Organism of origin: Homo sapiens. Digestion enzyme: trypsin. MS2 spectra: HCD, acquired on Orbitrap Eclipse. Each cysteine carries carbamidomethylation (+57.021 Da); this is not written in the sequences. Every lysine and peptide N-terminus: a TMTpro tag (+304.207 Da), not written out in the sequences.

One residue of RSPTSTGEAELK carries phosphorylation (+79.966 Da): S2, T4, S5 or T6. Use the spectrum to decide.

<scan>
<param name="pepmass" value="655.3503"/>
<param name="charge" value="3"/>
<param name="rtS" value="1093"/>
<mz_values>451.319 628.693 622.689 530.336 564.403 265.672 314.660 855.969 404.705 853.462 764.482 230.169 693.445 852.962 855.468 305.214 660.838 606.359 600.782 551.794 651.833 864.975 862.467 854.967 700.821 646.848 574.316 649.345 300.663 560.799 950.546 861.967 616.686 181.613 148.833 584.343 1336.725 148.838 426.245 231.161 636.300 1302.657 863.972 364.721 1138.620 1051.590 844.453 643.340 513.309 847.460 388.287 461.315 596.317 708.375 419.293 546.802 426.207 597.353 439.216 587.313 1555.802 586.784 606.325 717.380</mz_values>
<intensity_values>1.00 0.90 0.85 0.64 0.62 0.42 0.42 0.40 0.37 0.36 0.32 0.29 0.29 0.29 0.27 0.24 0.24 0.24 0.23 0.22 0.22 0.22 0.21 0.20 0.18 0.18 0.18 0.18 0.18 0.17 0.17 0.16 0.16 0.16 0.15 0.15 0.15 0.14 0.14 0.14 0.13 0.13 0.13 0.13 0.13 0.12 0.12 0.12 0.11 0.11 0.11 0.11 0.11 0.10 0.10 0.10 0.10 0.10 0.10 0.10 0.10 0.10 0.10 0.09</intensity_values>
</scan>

For b2++ at 314.660 and y10+ at 1336.725, S2 gives a match and placement on T4 gives none. S2 accounts for b2++ at 314.660, y8+ at 1138.620 and y10+ at 1336.725, which S5 cannot do. b2++ at 314.660, y8+ at 1138.620 and y10+ at 1336.725: consistent with S2, not with T6. The site is S2, and the peptide is written RS(+79.97)PTSTGEAELK.

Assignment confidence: 0.99
Peak identities: 451.319 -> y1+, 622.689 -> prec-H3PO4+++, 530.336 -> b2-H3PO4+, 564.403 -> y2+, 265.672 -> b2-H3PO4++, 314.660 -> b2++, 404.705 -> b4-H2O++, 764.482 -> y4+, 693.445 -> y3+, 305.214 -> whole tag, 600.782 -> b8++, 551.794 -> b8-H3PO4++, 651.833 -> b10-H3PO4++, 700.821 -> b10++, 649.345 -> prec-H2O+++, 950.546 -> y6+, 1336.725 -> y10+, 231.161 -> b1++, 636.300 -> b9++, 1302.657 -> b10-H3PO4+, 364.721 -> b4-H3PO4++, 1138.620 -> y8+, 1051.590 -> y7+, 461.315 -> b1+, 708.375 -> b11-H3PO4++, 587.313 -> b9-H3PO4++